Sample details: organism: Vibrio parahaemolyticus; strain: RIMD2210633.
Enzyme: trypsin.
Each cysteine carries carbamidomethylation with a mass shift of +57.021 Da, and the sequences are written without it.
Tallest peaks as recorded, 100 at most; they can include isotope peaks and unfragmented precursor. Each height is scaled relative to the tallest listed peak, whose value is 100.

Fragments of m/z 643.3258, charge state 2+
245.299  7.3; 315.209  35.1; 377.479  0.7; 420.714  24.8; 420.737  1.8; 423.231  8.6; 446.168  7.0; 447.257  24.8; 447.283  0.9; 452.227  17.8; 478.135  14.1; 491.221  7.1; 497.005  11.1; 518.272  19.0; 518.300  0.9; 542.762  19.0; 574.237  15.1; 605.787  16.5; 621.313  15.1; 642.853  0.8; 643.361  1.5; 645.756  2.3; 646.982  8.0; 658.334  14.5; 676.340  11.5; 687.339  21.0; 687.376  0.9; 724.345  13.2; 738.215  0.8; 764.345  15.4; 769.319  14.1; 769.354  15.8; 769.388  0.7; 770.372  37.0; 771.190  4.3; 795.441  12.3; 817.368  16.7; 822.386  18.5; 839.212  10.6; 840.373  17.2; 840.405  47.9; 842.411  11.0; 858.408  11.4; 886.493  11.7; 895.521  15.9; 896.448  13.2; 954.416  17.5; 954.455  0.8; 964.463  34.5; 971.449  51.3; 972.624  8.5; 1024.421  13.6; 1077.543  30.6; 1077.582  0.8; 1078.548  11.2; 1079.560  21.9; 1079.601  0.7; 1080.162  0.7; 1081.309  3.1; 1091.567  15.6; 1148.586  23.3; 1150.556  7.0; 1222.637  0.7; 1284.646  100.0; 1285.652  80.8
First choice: HALEGFNAMPAK
Probability correct: 0.99
Close rivals: none found
Modified residues: none
Formula: C57H88N16O16S
Cleavages seen: 5 of 11
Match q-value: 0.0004
Precursor neutral mass: 1284.637 Da
Order not shown by the fragments: E4-A8, P10-K12
Peak identities:
ion	m/z
y3	315.209
y9	964.463
y10	1077.543
y11	1148.586
b8	840.405
b9	971.449
b9-17	954.416
prec	1285.652
y10 13C	1078.548